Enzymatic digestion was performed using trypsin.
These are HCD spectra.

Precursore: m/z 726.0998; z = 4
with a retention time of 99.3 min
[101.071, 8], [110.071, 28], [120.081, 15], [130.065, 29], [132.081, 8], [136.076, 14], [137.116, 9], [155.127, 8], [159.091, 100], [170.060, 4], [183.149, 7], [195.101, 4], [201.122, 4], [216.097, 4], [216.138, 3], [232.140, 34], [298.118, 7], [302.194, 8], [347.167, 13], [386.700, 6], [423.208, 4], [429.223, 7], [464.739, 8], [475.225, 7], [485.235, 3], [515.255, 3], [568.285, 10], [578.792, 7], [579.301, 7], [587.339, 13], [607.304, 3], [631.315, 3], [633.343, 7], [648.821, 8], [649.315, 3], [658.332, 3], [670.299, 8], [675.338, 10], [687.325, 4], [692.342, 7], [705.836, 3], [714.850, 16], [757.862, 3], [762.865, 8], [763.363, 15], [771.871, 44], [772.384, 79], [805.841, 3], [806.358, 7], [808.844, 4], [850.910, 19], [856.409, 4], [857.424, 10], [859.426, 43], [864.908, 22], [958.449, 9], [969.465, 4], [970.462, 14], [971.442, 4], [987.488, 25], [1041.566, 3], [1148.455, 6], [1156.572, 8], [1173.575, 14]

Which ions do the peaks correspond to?
159.091 immonium W, 772.384 y7, 771.871 b14++, 859.426 y8, 232.140 y2, 110.071 immonium H, 987.488 y9, 864.908 b15++, 714.850 b13++, 763.363 b14-NH3++, 970.462 y9-NH3, 1173.575 y10, 347.167 y3, 857.424 b7, 675.338 y6, 648.821 b12-H2O++, 101.071 immonium Q, 464.739 b8++, 762.865 b14-H2O++, 1156.572 b10, 578.792 b10++, 633.343 b5, 429.223 b7++, 475.225 y4, 386.700 y7++, 201.122 internal IS, 423.208 b3, 216.097 internal TN, 969.465 y9-H2O, 856.409 b15-NH3++, 485.235 y9-H2O++, 649.315 b12-NH3++, 607.304 b11++, 705.836 b13-H2O++, 1041.566 b9

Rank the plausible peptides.
ERHPISHAIDGTNNWWQSPSIQN(deam)GR
Chance of being right: 0.99

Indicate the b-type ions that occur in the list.
b3, b5, b7, b8, b9, b10, b11, b13, b14 and b15.

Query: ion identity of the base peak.
m/z 159.091, ion immonium W, the immonium ion of tryptophan.